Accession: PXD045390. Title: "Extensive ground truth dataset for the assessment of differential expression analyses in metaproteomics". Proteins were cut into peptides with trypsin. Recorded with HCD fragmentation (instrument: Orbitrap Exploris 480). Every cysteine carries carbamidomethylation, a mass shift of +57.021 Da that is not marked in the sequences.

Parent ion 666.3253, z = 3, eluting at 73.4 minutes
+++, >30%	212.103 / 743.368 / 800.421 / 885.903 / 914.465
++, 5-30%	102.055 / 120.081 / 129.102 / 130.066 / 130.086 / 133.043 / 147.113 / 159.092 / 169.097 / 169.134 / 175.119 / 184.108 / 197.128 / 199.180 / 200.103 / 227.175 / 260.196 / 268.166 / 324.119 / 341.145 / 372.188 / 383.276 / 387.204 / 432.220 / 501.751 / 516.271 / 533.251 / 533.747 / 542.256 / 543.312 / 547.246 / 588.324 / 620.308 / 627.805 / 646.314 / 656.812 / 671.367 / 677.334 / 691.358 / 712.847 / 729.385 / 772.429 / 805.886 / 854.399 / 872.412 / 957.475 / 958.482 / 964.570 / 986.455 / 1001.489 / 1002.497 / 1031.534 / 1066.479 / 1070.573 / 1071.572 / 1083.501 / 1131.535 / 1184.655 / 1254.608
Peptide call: RILCWANPNEPVDAGER (prob. 99%)
PTMs: only the fixed ones; Calculated monoisotopic mass: 1995.9585 Da; Precursor error: -2.2 ppm; Explained intensity: 62%; Residues whose order the peaks leave open: R1-L3, A14-E16
Ions assigned:
743.37,y7
914.47,b7
212.10,int(NP)
800.42,b6
341.15,int(PNE)
542.26,y10++
1083.50,y10
159.09,Imm-W
872.41,y8
372.19,y7++
729.39,b5
432.22,y4
543.31,b4
547.25,y5
199.18,int(IL-CO)
986.46,y9
646.31,y6
1254.61,b10
102.06,Imm-E
175.12,y1
133.04,Imm-C(cam)
227.18,int(IL)
533.75,y10-NH3++
627.81,b10++
533.25,y10-H2O++
383.28,b3
854.40,y8-H2O
169.13,int(PV-CO)
1066.48,y10-NH3
197.13,int(PV)
772.43,a6
184.11,int(NP-CO)
387.20,int(ILC)